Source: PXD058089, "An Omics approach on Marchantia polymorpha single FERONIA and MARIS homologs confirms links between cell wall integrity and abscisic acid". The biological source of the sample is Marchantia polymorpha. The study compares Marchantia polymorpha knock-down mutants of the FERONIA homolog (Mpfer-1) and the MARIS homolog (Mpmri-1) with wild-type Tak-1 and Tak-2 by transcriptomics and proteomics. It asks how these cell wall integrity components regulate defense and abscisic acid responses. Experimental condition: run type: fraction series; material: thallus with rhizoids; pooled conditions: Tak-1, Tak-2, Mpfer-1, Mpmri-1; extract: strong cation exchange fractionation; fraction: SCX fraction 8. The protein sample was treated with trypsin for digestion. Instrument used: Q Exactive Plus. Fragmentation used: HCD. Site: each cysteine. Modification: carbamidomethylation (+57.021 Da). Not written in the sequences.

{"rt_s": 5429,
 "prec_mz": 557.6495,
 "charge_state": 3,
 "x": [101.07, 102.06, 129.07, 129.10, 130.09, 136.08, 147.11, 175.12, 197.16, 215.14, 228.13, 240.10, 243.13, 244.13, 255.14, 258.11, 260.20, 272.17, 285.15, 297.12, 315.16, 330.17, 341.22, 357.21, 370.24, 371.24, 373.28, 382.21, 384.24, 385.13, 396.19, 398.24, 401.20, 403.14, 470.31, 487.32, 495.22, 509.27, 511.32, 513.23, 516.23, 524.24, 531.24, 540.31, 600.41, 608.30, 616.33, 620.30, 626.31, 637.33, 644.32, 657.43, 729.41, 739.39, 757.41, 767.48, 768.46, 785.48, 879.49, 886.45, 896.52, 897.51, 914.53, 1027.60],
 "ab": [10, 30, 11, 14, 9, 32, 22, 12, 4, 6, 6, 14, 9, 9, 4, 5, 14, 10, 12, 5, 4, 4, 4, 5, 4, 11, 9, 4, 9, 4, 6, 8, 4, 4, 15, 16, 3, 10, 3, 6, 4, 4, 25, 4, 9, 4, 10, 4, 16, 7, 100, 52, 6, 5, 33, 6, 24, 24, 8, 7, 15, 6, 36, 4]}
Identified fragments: y1 (147.11), y2 (260.20), y3 (373.28), y4 (487.32), y5 (600.41), y6 (657.43), y7 (785.48), y8 (914.53), y9 (1027.60), b2 (244.13), b3 (315.16), b5 (531.24), b6 (644.32), b7 (757.41), b8 (886.45), y1-H2O (129.10), y1-NH3 (130.09), y7-NH3 (768.46), y8-H2O (896.52), y8-NH3 (897.51), b5-H2O (513.23), b6-H2O (626.31), b7-H2O (739.39), a6 (616.33), a7 (729.41), int(EL-CO) (215.14), int(LN) (228.13), int(EQ-H2O) (240.10), int(EL) (243.13), int(EQ) (258.11), int(GLN) (285.15), int(SEL) (330.17), int(LNL) (341.22), int(GLNL) (398.24), int(ASEL) (401.20), int(DASE) (403.14), Q immonium (101.07), E immonium (102.06)
Rank 1: KDASELIEQGLNLLK (99%)
Mods: none | Molecular formula: C73H127N19O25 | Monoisotopic mass: 1669.9251 Da | Backbone bonds with an ion: 12 of 14 | Protein match: serine--tRNA ligase (AXG93_1842s1150, A0A176WFL7) | Location: 70-84 | Order not fixed by the main ion series: K1-D2, S4-E5